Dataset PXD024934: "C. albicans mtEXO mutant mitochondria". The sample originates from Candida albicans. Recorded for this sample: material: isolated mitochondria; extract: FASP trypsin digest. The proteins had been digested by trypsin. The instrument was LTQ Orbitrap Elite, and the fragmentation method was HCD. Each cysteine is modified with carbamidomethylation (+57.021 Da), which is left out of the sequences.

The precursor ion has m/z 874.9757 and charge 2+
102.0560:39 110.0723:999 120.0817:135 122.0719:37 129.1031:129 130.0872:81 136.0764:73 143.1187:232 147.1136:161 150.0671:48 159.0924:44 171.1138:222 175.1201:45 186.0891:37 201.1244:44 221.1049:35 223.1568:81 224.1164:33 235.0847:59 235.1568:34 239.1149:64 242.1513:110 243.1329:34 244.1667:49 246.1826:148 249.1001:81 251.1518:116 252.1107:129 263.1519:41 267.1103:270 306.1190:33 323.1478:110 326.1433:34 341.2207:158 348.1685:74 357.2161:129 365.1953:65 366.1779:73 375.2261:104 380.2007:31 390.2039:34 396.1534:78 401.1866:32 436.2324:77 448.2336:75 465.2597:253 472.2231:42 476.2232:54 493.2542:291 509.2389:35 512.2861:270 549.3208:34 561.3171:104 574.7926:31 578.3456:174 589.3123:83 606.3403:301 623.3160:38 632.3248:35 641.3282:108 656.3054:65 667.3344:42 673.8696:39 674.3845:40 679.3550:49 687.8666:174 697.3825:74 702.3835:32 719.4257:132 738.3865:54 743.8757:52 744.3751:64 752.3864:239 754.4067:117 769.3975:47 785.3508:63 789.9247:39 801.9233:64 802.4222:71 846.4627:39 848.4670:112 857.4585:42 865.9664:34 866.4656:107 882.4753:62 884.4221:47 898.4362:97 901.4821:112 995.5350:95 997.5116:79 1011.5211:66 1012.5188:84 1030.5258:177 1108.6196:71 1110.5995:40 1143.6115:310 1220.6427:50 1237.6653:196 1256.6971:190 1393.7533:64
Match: GIANHLIEFLEHEVK
How sure: 99%
Chemical formula: C80H125N21O23
Monoisotopic mass: 1747.9257 Da
Explained intensity: 81%
Bonds covered: 14 of 14
Species: Candida albicans
Fragment annotation:
102.0560 → immonium E
110.0723 → immonium H
120.0817 → immonium F
129.1031 → y1-H2O
130.0872 → y1-NH3
143.1187 → a2
147.1136 → y1
171.1138 → b2
186.0891 → int AN
223.1568 → int HL-CO
224.1164 → int NH-CO
239.1149 → int EH-CO
242.1513 → b3
243.1329 → int IE
246.1826 → y2
249.1001 → int EH-H2O
251.1518 → int HL
252.1107 → int NH
267.1103 → int EH
323.1478 → int ANH
348.1685 → int HEV-H2O
357.2161 → y3-H2O
365.1953 → int NHL
366.1779 → int HEV
375.2261 → y3
390.2039 → int IEF
396.1534 → int EHE
436.2324 → int IANH
465.2597 → a5
476.2232 → b5-NH3
493.2542 → b5
509.2389 → int LEHE
512.2861 → y4
578.3456 → a6
589.3123 → b6-NH3
606.3403 → b6
623.3160 → y5-H2O
641.3282 → y5
679.3550 → b12-NH3²⁺
687.8666 → b12²⁺
697.3825 → y11²⁺
719.4257 → b7
743.8757 → b13-NH3²⁺
744.3751 → b13-NH3²⁺+i
752.3864 → b13²⁺
754.4067 → y6
789.9247 → y13²⁺
801.9233 → b14²⁺
802.4222 → b14²⁺+i
846.4627 → y14²⁺
848.4670 → b8
865.9664 → p-H2O²⁺
866.4656 → p-NH3²⁺
901.4821 → y7
995.5350 → b9
1012.5188 → y8-H2O
1030.5258 → y8
1108.6196 → b10
1143.6115 → y9
1220.6427 → b11-NH3
1237.6653 → b11
1256.6971 → y10
1393.7533 → y11